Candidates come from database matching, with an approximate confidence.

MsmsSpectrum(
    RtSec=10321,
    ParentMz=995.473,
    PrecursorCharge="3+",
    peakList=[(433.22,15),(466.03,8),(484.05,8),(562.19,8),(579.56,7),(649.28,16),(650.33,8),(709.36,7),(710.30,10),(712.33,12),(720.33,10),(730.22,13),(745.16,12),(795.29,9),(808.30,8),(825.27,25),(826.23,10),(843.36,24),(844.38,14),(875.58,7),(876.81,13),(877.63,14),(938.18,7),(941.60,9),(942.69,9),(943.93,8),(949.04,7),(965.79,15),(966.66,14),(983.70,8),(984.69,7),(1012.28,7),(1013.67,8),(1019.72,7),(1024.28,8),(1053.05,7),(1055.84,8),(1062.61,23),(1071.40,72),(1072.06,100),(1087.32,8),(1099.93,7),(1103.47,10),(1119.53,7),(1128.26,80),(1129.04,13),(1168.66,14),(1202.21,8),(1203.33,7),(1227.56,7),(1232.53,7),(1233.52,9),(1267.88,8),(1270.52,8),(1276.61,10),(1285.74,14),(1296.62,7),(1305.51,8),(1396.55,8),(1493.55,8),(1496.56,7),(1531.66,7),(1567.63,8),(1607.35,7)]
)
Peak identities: 1128.26: y17++, 1071.40: y16++, 825.27: b8-H2O, 843.36: b8, 1062.61: y16-H2O++, 649.28: y4, 433.22: y2, 1168.66: b20++ or y18-H2O++, 844.38: b8 iso1, 1285.74: y20++, 730.22: b7, 876.81: y13++, 712.33: b7-H2O, 1276.61: b22++ or y20-H2O++, 720.33: y5, 1103.47: b10, 826.23: b8-H2O iso1, 941.60: y14++, 795.29: y12++, 1270.52: y9, 1305.51: b23++, 1567.63: b14, 562.19: y3, 650.33: y4 iso1, 1232.53: b11, 1496.56: b13, 709.36: y10++
Possible identities:
1. LDSVESVLPYEYTAFDFC[Carbamidomethyl]QASEGK[TMT6plex]: near certain
Modifications: carbamidomethylation on C18 and a TMT 6/10/11-plex tag on K24; Molecular formula: C131[13C]4H199N28[15N]O45S; Backbone bonds with an ion: 14 of 23; Species: Homo sapiens; Neutral mass: 2983.397 Da; Order not shown by the fragments: L1-V4, E5-V7, P9-Y10, D16-Q19

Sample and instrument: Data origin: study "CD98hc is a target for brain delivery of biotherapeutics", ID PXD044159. Taxon: Homo sapiens. The enzyme used for digestion was trypsin. Data were collected with CID fragmentation on Orbitrap Fusion. Low-resolution MS/MS; allow 0.5 m/z on fragment masses.